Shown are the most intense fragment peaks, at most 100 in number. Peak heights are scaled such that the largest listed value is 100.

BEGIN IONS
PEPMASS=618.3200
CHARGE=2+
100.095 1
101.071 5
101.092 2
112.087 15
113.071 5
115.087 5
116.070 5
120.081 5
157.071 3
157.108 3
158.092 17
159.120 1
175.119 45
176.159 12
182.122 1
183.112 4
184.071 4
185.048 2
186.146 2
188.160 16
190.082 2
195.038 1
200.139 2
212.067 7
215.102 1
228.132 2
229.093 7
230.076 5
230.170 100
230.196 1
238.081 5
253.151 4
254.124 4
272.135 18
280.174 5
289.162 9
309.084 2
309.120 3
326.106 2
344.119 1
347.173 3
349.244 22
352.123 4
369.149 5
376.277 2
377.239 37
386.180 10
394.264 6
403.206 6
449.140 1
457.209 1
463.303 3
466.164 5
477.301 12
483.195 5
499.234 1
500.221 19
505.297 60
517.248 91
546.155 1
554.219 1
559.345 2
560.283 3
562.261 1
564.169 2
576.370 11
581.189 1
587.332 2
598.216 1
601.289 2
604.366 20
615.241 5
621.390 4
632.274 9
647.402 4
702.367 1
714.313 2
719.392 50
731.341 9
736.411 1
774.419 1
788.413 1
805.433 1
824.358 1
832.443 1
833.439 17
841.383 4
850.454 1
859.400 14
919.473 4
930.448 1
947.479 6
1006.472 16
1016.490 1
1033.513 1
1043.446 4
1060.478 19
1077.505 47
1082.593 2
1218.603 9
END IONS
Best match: [TMT6plex]-FQVDNNNR [very high, 99%]
Modifications: a TMT 6/10/11-plex tag on the N-terminus; Chemical formula: C49[13C]4H83N16[15N]O17; Calculated mass: 1234.6257 Da; Mass error: -0.2 ppm; Matched intensity: 70%; Bonds covered: 7 of 7; Protein: Alpha-2-macroglobulin (A2M, P01023); Location: 1290-1297; Protein's organism: Homo sapiens
Peak labels:
  101.071 imm. Q
  112.087 imm. R-NH3
  120.081 imm. F
  157.108 y(1)-H2O+
  158.092 y(1)-NH3+
  175.119 y(1)+
  200.139 int(QV-CO)
  215.102 int(VD)
  228.132 int(QV)
  229.093 int(NN)
  230.076 int(DN)
  230.170 whole tag
  272.135 y(2)-NH3+
  289.162 y(2)+
  344.119 int(DNN)
  349.244 a(1)+
  377.239 b(1)+
  386.180 y(3)-NH3+
  403.206 y(3)+
  477.301 a(2)+
  499.234 y(4)-H2O+
  500.221 y(4)-NH3+
  505.297 b(2)+
  517.248 y(4)+
  576.370 a(3)+
  604.366 b(3)+
  632.274 y(5)+
  702.367 b(4)-NH3+
  714.313 y(6)-NH3+
  719.392 b(4)+
  731.341 y(6)+
  833.439 b(5)+
  841.383 y(7)-H2O+
  859.400 y(7)+
  930.448 b(6)-NH3+
  947.479 b(6)+

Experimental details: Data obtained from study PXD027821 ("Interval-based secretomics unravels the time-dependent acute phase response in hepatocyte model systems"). Origin (species): Homo sapiens. The sample: material: secretome (cell culture supernatant). The peptides come from proteins digested with trypsin. The measurements were made on Q Exactive.